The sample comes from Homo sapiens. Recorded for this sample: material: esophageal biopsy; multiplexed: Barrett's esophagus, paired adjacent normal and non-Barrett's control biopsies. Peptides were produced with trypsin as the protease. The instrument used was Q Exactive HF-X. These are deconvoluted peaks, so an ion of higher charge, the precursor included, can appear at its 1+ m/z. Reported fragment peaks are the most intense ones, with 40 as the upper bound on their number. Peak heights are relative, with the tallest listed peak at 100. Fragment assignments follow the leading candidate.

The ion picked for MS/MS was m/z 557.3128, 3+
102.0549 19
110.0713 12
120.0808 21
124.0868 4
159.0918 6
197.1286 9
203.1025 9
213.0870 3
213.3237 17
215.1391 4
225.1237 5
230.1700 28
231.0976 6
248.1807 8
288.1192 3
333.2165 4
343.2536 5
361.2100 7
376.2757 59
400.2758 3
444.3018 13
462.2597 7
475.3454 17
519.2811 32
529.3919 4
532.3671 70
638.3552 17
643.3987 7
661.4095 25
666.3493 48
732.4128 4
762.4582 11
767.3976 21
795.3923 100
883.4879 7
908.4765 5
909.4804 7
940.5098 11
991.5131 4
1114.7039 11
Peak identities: immonium E at 102.0549 | immonium F at 120.0808 | int LT-H2O at 197.1286 | int TE-CO at 203.1025 | int TE-H2O at 213.0870 | int LT at 215.1391 | whole tag at 230.1700 | int TE at 231.0976 | int TEG at 288.1192 | a1 at 333.2165 | b1 at 361.2100 | y1 at 376.2757 | b2 at 462.2597 | y2 at 475.3454 | b3 at 519.2811 | y3 at 532.3671 | a4 at 638.3552 | y4-H2O at 643.3987 | y4 at 661.4095 | b4 at 666.3493 | y5 at 762.4582 | a5 at 767.3976 | b5 at 795.3923 | b6 at 908.4765 | b7-H2O at 991.5131
Peptide: (tmt)-MTGFELTEGVK(tmt)
Confidence: firm, 99%
Alternative assignments: none in contention
Modified residues: a TMT 6/10/11-plex tag on the N-terminus and a TMT 6/10/11-plex tag on K11; Formula: C69[13C]8H126N14[15N]2O22S; Monoisotopic mass: 1668.9162 Da; Precursor mass error: +0.2 ppm; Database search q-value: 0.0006; Species: Homo sapiens; Residues whose order the peaks leave open: none